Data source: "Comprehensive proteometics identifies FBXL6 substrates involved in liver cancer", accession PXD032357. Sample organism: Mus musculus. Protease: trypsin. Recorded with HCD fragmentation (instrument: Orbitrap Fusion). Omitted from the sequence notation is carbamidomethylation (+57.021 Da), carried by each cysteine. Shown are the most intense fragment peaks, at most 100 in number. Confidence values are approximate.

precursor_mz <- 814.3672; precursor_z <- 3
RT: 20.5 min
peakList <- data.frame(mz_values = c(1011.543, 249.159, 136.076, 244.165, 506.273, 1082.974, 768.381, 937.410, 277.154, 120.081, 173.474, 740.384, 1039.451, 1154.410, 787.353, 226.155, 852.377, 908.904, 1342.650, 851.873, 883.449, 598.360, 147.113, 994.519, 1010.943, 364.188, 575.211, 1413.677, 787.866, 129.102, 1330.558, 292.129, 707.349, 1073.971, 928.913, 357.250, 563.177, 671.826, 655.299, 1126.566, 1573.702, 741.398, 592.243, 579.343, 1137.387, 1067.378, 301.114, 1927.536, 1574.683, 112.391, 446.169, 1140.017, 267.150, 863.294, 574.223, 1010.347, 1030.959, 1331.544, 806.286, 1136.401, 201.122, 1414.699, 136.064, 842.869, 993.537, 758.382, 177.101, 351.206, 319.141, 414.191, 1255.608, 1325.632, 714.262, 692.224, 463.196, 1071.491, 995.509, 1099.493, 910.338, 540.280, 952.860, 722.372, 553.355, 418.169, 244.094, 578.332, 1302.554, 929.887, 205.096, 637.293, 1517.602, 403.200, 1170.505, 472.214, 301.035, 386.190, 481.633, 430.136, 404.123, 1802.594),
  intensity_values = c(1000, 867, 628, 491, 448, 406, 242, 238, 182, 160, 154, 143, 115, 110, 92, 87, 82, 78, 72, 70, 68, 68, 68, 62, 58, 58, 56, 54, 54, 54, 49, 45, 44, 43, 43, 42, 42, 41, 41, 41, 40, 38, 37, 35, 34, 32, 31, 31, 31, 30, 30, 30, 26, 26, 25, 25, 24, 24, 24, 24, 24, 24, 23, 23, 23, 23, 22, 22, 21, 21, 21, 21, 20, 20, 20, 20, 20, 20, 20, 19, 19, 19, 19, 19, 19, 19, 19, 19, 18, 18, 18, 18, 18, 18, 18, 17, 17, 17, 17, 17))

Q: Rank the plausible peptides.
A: YISGFGNECASEDPRCPGSLPK [firm, 99%]

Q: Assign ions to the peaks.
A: y1 at 147.113 | y2 at 244.165 | y3 at 357.250 | y6 at 598.360 | y7 at 758.382 | y9 at 1011.543 | y9(2+) at 506.273 | y10 at 1126.566 | y11 at 1255.608 | y12 at 1342.650 | y12(2+) at 671.826 | y13 at 1413.677 | y13(2+) at 707.349 | y14 at 1573.702 | y14(2+) at 787.353 | y15(2+) at 851.873 | y16(2+) at 908.904 | y17(2+) at 937.410 | y18(2+) at 1010.943 | y19(2+) at 1039.451 | y20(2+) at 1082.974 | b2 at 277.154 | b3 at 364.188 | y1-H2O at 129.102 | y2-H2O at 226.155 | y7-H2O at 740.384 | y9-H2O at 993.537 | y9-NH3 at 994.519 | y12-NH3 at 1325.632 | y15-H2O(2+) at 842.869 | y17-NH3(2+) at 928.913 | y19-NH3(2+) at 1030.959 | y20-H2O(2+) at 1073.971 | b4-H2O at 403.200 | a2 at 249.159 | internal GF-CO at 177.101 | internal IS at 201.122 | internal GF at 205.096 | internal NE at 244.094 | internal SGF at 292.129 | internal GNE at 301.114 | internal FGN at 319.141 | internal NEC at 404.123 | internal PRC at 414.191 | internal PRCPGS at 655.299 | imm F at 120.081 | imm Y at 136.076 | y15(2+)+i at 852.377